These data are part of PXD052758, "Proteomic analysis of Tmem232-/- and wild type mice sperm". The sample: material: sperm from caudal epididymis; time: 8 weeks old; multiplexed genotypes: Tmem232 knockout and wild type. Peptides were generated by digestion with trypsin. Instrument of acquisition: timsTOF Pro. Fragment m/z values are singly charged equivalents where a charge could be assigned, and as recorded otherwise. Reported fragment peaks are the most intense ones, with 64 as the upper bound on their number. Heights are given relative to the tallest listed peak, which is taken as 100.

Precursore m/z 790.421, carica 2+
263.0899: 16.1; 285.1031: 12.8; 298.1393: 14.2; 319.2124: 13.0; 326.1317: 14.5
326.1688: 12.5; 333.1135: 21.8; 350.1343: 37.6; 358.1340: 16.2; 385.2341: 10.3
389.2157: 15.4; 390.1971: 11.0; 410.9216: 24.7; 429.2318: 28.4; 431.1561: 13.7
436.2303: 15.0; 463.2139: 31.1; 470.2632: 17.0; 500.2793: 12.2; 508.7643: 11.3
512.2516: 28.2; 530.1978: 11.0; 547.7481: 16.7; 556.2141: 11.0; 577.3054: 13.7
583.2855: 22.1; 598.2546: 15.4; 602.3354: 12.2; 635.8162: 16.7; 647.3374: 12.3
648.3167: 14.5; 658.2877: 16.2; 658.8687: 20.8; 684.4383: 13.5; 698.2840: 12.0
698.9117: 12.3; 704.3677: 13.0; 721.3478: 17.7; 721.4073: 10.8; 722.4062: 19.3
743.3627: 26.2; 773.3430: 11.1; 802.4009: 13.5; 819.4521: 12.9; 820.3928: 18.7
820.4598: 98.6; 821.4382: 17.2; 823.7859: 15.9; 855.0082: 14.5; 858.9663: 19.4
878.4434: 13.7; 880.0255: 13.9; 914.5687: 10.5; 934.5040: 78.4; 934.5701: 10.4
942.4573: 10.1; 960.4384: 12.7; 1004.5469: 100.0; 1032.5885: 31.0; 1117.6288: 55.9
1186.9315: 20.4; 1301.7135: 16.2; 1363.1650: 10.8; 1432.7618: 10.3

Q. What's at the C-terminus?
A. Lysine (K)

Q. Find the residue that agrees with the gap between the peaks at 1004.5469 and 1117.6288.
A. The gap is 113.0819, which matches leucine or isoleucine (L/I), residue mass 113.0841.

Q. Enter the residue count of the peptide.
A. 14 residues.

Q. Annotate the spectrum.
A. {"y6": 722.4062, "y7 +P": 819.4521, "y9 +AN": 1004.5469, "y10 +L": 1117.6288, "y13 +DSL": 1432.7618, "b3 +FDS": 350.1343, "b4 +L": 463.2139, "b6 +LA": 647.3374, "b7-H2O": 743.3627, "internal DSLL": 429.2318}

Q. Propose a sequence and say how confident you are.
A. FDSLLANPVAEYLK (secure)

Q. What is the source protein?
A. Adenylyl cyclase-associated protein 1 (Cap1, P40124), residues 46 to 59.